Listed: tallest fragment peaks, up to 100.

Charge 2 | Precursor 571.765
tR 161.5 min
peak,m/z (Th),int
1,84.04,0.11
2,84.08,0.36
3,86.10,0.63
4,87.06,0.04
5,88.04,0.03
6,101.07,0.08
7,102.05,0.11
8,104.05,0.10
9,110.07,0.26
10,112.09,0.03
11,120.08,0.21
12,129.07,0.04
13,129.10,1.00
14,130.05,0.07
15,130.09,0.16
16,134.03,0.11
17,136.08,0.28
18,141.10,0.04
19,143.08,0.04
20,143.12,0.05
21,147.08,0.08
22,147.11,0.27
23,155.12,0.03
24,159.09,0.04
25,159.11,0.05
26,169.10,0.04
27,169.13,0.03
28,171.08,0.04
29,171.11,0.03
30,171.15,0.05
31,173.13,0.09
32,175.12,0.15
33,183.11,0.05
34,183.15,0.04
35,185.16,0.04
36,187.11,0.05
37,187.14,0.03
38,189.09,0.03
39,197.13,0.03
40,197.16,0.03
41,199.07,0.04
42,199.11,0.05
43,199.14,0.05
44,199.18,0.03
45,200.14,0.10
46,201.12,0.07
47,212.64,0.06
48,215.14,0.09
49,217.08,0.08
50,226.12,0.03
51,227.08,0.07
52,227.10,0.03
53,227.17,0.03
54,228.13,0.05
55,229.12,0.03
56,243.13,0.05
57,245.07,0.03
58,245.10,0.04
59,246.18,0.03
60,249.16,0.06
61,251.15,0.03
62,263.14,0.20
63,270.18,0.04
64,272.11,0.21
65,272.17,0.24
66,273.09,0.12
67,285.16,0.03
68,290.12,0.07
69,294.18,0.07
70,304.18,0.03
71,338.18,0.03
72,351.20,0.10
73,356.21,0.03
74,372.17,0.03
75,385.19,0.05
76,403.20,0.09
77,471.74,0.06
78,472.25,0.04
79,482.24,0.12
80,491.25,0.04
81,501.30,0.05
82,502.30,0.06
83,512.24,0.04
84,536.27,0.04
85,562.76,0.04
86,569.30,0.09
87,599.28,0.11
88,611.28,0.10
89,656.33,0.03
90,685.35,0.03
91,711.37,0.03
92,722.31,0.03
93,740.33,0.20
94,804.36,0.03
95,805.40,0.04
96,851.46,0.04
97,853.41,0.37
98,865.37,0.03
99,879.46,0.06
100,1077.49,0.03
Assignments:
mz,ion
147.11,y1
294.18,y2
351.20,y3
482.24,y4
611.28,y5
740.33,y6
853.41,y7
491.25,y8^2+
290.12,b2
403.20,b3
129.10,y1-H2O
130.09,y1-NH3
722.31,y6-H2O
272.11,b2-H2O
273.09,b2-NH3
385.19,b3-H2O
134.03,a1
562.76,precursor-H2O^2+
372.17,int. LEE
84.04,Imm-E-H2O
84.08,Imm-K-NH3
86.10,Imm-L/I
102.05,Imm-E
104.05,Imm-M
120.08,Imm-F
Best hit: C(+58.01)KLEEMGFK (0.99)
PTMs: carboxymethylation on C1
Molecular formula: C49H79N11O16S2
Calculated mass: 1141.5148 Da
Share of listed intensity explained: 52%
Observed mass: 1141.515 Da
Order not shown by the fragments: none

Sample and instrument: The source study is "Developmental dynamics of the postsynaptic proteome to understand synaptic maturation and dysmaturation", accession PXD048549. The study's record names Callithrix jacchus and Mus musculus. The sample: health: normal; time: adult; extract: postsynaptic density fraction. Digested with trypsin. Acquisition: HCD on Q Exactive HF-X.